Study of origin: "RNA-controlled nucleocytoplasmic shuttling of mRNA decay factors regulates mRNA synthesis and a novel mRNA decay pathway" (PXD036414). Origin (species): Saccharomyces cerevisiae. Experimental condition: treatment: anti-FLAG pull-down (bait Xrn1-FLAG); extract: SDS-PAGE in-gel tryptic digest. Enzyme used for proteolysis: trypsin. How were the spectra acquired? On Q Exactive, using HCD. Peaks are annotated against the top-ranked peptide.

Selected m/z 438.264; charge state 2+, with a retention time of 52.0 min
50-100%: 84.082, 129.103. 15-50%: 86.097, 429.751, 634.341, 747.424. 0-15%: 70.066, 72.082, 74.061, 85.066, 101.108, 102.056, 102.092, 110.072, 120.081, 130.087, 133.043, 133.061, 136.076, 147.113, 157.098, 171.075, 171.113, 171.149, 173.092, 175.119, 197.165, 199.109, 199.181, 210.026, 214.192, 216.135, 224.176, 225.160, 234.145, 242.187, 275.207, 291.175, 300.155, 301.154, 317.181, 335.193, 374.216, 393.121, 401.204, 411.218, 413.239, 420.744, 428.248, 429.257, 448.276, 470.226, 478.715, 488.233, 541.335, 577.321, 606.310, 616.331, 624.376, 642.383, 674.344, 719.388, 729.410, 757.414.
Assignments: 147.113 y1, 234.145 y2, 335.193 y3, 448.276 y4, 577.321 y5, 634.341 y6, 747.424 y7, 374.216 y7++, 242.187 b2, 428.248 b4, 541.335 b5, 642.383 b6, 729.410 b7, 129.103 y1-H2O, 130.087 y1-NH3, 216.135 y2-H2O, 317.181 y3-H2O, 616.331 y6-H2O, 224.176 b2-H2O, 225.160 b2-NH3, 624.376 b6-H2O, 101.108 a1, 214.192 a2, 429.257 parent-H2O++, 429.751 parent-NH3++, 171.113 LG internal, 300.155 LGE internal, 401.204 GELT internal, 413.239 LGEL internal, 74.061 imm(T), 84.082 imm(K-NH3), 86.097 imm(L/I), 102.056 imm(E)
Best match: KLGELTSK
ID confidence: 0.99
Elemental formula: C38H70N10O13; Matched intensity: 85%; Bonds covered: 7 of 7; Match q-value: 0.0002; Protein match: RNA polymerase-associated protein RTF1 (RTF1, P53064); Location: 450-457; Protein's organism: Saccharomyces cerevisiae; Observed mass: 874.513 Da; Residues whose order the peaks leave open: none